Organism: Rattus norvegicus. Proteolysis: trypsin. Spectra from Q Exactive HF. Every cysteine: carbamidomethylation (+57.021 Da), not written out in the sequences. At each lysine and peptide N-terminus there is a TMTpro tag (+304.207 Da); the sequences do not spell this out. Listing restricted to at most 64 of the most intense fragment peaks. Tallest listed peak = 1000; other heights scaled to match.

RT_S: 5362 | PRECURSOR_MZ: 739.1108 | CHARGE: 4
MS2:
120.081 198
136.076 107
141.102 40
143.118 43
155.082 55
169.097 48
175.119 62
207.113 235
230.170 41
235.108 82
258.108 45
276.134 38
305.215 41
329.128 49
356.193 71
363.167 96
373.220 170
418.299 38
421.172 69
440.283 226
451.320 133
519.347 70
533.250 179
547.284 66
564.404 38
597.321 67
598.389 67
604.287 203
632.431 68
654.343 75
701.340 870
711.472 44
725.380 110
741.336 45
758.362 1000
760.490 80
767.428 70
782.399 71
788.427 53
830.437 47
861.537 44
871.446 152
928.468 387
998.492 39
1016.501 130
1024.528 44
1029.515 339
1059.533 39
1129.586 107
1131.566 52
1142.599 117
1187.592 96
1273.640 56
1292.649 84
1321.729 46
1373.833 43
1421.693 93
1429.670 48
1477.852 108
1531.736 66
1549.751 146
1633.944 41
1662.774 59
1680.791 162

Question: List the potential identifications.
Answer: SFQYADIYEQMMLTGLGPACPTR (confidence 0.99)

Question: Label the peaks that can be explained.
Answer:
758.362 → y7
701.340 → y6
928.468 → y9
1029.515 → y10
207.113 → internal-YA-28
604.287 → y5
120.081 → imm F
533.250 → y4
373.220 → y3
1680.791 → b11
871.446 → y8
1549.751 → b10
1016.501 → b6
1142.599 → y11
136.076 → imm Y
1129.586 → b7
363.167 → internal-QYA
1421.693 → b9
1292.649 → b8
235.108 → internal-YA
356.193 → y3-17
421.172 → internal-YEQ
1531.736 → b10-18
175.119 → y1
1662.774 → b11-18
1273.640 → y12
155.082 → internal-GP
329.128 → internal-PAC
169.097 → internal-PA
830.437 → b4
258.108 → internal-EQ
741.336 → y7-17
305.215 → cleaved tag
141.102 → internal-PA-28
998.492 → b6-18
276.134 → internal-FQ

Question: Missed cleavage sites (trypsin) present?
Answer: Zero missed sites.

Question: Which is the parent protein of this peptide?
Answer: Microtubule-associated protein 1A (Map1a, P34926), residues 1930 to 1952 (shared; other genes: 1).